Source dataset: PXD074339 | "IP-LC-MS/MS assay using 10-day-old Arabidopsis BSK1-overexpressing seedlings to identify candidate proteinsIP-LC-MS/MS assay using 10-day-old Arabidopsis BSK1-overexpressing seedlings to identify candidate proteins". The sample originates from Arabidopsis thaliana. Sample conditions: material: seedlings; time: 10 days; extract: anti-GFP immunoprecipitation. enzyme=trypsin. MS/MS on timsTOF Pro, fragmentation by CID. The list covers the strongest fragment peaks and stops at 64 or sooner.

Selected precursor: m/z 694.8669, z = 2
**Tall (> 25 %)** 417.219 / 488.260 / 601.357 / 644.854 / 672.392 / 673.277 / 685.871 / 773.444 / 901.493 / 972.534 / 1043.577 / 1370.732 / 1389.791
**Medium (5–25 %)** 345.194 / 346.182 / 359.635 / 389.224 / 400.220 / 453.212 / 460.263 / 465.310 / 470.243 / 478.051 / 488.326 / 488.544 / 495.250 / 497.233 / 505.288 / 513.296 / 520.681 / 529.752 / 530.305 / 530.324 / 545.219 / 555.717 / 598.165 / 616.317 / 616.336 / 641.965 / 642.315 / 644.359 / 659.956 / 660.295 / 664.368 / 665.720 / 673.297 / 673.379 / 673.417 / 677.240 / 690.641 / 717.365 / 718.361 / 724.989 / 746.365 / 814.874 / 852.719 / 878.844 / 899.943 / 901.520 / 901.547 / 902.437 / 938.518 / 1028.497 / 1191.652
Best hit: TPFAAQTAAGNAIR
Match confidence: 0.90
Precursor error: -1.1 ppm
Bond coverage: 8 of 13
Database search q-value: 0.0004
Protein: Small ribosomal subunit protein uS11c (rps11, P56802)
Residues: 68-81
Precursor neutral mass: 1387.719 Da
Specificity: one end was not made by the enzyme
Ion assignments:
* 346.18 = b3
* 389.22 = a4
* 417.22 = b4
* 460.26 = a5
* 470.24 = b5-H2O
* 488.26 = b5
* 530.31 = y5
* 601.36 = y6
* 616.32 = b6
* 644.36 = y13 2+
* 672.39 = y7
* 685.87 = precursor-H2O 2+
* 717.37 = b7
* 773.44 = y8
* 901.49 = y9
* 972.53 = y10
* 1043.58 = y11